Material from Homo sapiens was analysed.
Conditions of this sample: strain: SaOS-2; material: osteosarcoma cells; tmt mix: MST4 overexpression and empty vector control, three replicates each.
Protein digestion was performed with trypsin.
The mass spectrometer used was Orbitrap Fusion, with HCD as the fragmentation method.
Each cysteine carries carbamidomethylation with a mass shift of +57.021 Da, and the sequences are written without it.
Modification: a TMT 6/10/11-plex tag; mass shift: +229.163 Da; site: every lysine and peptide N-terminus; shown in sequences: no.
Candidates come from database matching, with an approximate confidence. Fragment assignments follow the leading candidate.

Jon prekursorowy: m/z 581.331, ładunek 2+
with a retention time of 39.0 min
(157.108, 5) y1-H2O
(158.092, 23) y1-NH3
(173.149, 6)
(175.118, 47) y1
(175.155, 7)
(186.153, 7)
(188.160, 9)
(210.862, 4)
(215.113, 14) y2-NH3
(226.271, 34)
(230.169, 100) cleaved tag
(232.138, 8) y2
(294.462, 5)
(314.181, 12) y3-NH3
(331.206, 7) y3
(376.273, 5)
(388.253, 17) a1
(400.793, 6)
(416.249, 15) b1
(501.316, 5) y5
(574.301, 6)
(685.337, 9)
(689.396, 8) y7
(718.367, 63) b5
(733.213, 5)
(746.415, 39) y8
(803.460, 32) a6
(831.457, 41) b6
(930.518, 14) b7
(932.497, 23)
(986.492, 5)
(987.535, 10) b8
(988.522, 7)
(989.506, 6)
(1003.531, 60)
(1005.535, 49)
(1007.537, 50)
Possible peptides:
1. WGTSGLVGR (very strong)
Mods: only the fixed ones; Matched intensity: 60%; Bonds covered: 7 of 8; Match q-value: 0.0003; Protein match: Myoferlin (MYOF, Q9NZM1); Position in protein: 874-882; Organism: Homo sapiens